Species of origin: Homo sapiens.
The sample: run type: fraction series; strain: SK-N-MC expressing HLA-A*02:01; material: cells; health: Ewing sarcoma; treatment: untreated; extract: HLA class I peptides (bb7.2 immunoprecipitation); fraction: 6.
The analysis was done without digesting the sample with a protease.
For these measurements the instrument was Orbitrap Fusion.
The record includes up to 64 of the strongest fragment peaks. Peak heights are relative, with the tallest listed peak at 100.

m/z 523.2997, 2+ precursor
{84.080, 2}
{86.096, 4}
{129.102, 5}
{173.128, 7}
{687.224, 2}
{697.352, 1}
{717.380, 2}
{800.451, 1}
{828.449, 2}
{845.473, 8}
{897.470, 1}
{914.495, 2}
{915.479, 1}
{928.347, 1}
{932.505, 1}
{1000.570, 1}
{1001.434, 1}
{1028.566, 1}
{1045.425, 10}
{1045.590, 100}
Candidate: SLKDKVENL
Match probability: 0.98
Mods: none
Elemental formula: C45H80N12O16
Monoisotopic mass: 1044.5815 Da
Precursor error: +3.2 ppm
Share of listed intensity explained: 84%
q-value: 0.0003
Protein: Centromere protein F (CENPF, P49454)
Protein positions: 2151-2159
Measured neutral mass: 1044.585 Da
Residues whose order the peaks leave open: S1-L2, D4-E7
Identified fragments:
y_6 717.380
y_7 845.473
b_7 800.451
b_8 914.495
y_7-NH3 828.449
b_8-NH3 897.470
a_2 173.128
precursor 1045.590
imm K-NH3 84.080
imm L/I 86.096